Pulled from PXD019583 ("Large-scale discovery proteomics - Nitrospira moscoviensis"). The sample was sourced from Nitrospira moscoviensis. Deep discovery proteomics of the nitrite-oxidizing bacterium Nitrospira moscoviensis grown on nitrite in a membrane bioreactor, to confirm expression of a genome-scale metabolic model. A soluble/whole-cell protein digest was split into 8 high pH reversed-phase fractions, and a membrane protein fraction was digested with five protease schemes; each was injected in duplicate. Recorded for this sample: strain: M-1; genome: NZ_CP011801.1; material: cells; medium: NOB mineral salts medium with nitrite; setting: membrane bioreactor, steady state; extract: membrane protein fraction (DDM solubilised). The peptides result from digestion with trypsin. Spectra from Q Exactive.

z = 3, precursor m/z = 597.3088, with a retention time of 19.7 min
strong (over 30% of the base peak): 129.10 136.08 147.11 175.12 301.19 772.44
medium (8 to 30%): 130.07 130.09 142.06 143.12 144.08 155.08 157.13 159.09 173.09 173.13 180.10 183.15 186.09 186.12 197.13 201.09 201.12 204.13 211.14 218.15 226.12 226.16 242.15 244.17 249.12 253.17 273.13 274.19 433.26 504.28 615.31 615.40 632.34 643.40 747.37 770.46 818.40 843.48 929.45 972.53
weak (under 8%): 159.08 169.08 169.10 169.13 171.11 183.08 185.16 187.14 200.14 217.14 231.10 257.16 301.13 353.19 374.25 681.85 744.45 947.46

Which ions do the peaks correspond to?
mz,ion
175.12,y1 +R
274.19,y2 +V
504.28,y4 +TE
632.34,y5 +Q
747.37,y6 +D
818.40,y7 +A
433.26,b3 +IRY
643.40,b5 +PI
772.44,b6 +E
843.48,b7 +A
972.53,b8 +E
257.16,y2-NH3
615.31,y5-NH3
253.17,b2-NH3
615.40,a5
744.45,a6
136.08,immonium Y

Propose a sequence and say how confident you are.
IRYPIEAEADQTEVR
ID confidence: high